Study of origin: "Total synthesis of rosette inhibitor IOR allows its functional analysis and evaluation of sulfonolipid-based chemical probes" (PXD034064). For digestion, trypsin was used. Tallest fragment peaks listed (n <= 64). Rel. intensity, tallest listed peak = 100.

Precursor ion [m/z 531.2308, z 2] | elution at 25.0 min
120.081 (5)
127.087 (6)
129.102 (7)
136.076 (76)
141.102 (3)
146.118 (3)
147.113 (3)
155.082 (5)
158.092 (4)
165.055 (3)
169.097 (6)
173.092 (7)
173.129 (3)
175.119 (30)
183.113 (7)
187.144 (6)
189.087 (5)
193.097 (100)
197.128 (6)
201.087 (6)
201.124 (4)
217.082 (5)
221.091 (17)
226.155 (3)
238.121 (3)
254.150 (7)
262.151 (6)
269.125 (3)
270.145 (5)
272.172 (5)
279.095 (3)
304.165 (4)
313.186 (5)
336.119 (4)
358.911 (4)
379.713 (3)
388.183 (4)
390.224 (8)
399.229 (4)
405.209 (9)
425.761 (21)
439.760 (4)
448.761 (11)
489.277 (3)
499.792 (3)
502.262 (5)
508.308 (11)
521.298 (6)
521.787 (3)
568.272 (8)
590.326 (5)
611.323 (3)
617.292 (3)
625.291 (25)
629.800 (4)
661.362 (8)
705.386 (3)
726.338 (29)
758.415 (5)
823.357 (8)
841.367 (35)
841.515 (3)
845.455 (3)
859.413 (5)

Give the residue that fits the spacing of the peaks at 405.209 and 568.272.
The gap equals 163.063 and corresponds to tyrosine (Y), which has a residue mass of 163.063.

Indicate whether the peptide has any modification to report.
Negative.

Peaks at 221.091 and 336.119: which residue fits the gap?
The observed gap, 115.028, agrees with the residue mass of aspartate (D), 115.027.

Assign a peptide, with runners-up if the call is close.
GYDTGYTER, probability 99%

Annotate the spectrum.
193.10 a2; 136.08 imm Y; 841.37 y7; 175.12 y1; 726.34 y6; 625.29 y5; 221.09 b2; 405.21 y3; 823.36 y7-H2O; 568.27 y4; 217.08 int. DT; 189.09 int. DT-CO; 388.18 y3-NH3; 336.12 b3; 158.09 y1-NH3; 304.17 y2; 279.10 int. YD

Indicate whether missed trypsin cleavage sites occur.
No.

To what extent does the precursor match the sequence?
The deviation from the calculated m/z of 531.2304 is +0.8 ppm.